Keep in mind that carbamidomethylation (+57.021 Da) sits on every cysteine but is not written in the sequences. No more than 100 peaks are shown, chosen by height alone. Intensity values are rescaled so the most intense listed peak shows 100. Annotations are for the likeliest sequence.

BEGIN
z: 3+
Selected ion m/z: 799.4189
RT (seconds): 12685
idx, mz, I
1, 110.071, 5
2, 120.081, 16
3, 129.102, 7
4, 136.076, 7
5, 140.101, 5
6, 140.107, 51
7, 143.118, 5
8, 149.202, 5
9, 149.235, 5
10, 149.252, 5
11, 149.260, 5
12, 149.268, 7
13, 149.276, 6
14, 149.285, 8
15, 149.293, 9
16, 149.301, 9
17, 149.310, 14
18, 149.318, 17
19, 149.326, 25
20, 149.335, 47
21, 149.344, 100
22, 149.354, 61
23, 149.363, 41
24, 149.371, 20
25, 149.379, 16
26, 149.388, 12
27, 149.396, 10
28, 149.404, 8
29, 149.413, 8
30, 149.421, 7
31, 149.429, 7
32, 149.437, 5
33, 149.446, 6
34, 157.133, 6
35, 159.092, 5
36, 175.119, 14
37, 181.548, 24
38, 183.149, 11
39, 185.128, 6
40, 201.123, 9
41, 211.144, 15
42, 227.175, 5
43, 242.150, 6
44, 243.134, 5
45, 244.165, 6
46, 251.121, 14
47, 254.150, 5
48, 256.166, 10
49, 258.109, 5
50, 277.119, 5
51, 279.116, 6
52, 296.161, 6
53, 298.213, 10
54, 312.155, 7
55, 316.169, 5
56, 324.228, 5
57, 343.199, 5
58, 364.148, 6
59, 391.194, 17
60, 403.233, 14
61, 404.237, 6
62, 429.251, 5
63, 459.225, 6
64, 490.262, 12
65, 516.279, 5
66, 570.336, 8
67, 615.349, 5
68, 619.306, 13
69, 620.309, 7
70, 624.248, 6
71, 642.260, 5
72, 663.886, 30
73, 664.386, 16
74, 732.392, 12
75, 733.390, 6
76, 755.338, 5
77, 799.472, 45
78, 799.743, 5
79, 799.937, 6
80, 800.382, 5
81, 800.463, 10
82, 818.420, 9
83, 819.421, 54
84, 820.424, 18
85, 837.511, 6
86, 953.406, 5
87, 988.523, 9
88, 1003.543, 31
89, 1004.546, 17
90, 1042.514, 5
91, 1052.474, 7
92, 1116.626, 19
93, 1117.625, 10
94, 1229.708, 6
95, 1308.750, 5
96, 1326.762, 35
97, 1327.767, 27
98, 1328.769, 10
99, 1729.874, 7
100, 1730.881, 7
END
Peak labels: 175.12 y1; 391.19 y3; 490.26 y4; 619.31 y5; 732.39 y6; 819.42 y7; 1003.54 y8; 1116.63 y9; 1229.71 y10; 1326.76 y11; 663.89 y11^2; 279.12 b2; 642.26 b5; 755.34 b6; 1308.75 y11-18; 624.25 b5-18; 953.41 b8-18; 1052.47 b9-18; 251.12 a2; 324.23 internal-PLL; 364.15 internal-FES; 120.08 imm. F; 620.31 y5 13C; 664.39 y11^2 13C; 733.39 y6 13C; 820.42 y7 13C; 1004.55 y8 13C; 1117.63 y9 13C; 1327.77 y11 13C; 1328.77 y11 13C2
Candidates:
1. MFESFIESVPLLK[+56.0262]SLEVSER (prob. 90%)
Precursor mass error: +0.2 ppm; Matched intensity: 33%; Cleavages seen: 13 of 19; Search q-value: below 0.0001; Order not fixed by the main ion series: M1-F2, E3-F5, E7-V9, S18-E19

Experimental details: Species listed for the study: Escherichia coli and Homo sapiens. Recorded for this sample: strain: A549; material: cells; treatment: 4% formaldehyde fixation; dose: 1 mM labeling reagent; time: 30 min labeling; medium: Ham's F-12K with 10% FBS. Digestion enzyme: trypsin. Spectra were recorded on Orbitrap Eclipse using HCD fragmentation.